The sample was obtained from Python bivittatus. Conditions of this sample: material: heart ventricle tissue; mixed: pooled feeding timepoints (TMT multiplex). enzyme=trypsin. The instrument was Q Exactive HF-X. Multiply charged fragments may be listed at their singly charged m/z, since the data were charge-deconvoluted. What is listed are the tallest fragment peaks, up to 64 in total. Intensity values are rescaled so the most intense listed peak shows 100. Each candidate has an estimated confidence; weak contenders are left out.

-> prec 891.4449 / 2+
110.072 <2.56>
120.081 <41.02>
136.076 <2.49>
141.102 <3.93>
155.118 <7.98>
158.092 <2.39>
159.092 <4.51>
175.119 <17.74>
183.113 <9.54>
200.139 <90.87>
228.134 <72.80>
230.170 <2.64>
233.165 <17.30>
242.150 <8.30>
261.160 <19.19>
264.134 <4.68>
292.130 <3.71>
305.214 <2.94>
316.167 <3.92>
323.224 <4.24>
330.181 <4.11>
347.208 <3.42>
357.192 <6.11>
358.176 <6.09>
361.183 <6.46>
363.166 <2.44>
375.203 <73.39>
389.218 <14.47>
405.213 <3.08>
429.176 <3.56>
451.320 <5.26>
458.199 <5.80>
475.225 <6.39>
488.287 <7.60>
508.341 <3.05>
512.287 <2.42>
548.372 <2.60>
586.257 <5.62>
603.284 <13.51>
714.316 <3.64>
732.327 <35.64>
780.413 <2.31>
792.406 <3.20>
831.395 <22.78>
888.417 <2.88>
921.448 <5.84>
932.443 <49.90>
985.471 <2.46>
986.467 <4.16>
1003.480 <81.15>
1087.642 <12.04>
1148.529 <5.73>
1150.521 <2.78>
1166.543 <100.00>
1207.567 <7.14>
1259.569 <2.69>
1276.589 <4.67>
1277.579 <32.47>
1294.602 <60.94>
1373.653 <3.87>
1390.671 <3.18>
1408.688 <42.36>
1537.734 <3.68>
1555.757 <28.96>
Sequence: NIFLQYATVEQNGER (0.99)
PTMs: none
Molecular formula: C78H120N22O26
Calculated mass: 1780.8744 Da
Intensity explained: 82%
Backbone bonds with an ion: 12 of 14
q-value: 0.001
From protein: Calcium-binding mitochondrial carrier protein Aralar1 (SLC25A12, A0A9F2QY69)
Neutral mass: 1780.875 Da
Order not shown by the fragments: N1-I2, G13-E14
Assigned peaks:
ion	m/z
y10	1166.543
a2	200.139
y9	1003.480
b3	375.203
b2	228.134
y11	1294.602
y8	932.443
F immonium	120.081
y6	732.327
y11-17	1277.579
y7	831.395
int(IF)	261.160
y1	175.119
int(IF-28)	233.165
int(FLQ)	389.218
y5	603.284
int(LQ)	242.150
b4	488.287
y3	361.183
y4	475.225
b3-18	357.192
b3-17	358.176
y4-17	458.199
y10-18	1148.529
y5-17	586.257
int(QY-28)	264.134
y11-18	1276.589
int(QY)	292.130
y13-17	1537.734
y6-18	714.316
a3	347.208
y12-17	1390.671
int(LQY)	405.213
Y immonium	136.076
y9-18	985.471
int(QYA)	363.166
y1-17	158.092